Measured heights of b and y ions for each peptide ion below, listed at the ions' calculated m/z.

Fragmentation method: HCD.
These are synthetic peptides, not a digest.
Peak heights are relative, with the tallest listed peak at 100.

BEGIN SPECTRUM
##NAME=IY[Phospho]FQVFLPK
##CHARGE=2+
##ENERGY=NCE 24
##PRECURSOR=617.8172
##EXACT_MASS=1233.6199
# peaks
- 147.1128|5 = y1+
- 244.1656|100 = y2+
- 357.1210|89 = b2+
- 357.2496|21 = y3+
- 504.1894|16 = b3+
- 504.3181|27 = y4+
- 603.3865|23 = y5+
- 632.2480|20 = b4+
- 731.3164|21 = b5+
- 731.4450|15 = y6+
- 878.3848|15 = b6+
- 878.5134|82 = y7+
- 991.4689|27 = b7+
- 1121.5431|46 = y8+
END SPECTRUM

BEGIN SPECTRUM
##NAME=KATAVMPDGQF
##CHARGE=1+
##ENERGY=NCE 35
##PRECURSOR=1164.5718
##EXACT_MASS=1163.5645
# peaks
- 200.1394|10 = b2+
- 294.1448|5 = y2+
- 301.1870|11 = b3+
- 351.1663|3 = y3+
- 372.2242|15 = b4+
- 471.2926|53 = b5+
- 563.2460|100 = y5+
- 602.3331|84 = b6+
- 694.2865|51 = y6+
- 699.3858|2 = b7+
- 814.4128|13 = b8+
- 871.4342|4 = b9+
- 999.4928|10 = b10+
END SPECTRUM

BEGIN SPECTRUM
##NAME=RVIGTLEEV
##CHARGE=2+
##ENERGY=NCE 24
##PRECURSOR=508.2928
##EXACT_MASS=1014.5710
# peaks
- 118.0863|26 = y1+
- 247.1288|17 = y2+
- 256.1768|5 = b2+
- 320.7107|2 = b6++
- 369.2609|10 = b3+
- 376.1714|5 = y3+
- 385.2320|19 = b7++
- 426.2823|2 = b4+
- 449.7533|16 = b8++
- 489.2555|2 = y4+
- 527.3300|20 = b5+
- 640.4141|55 = b6+
- 760.4087|3 = y7+
- 769.4567|100 = b7+
- 898.4993|71 = b8+
END SPECTRUM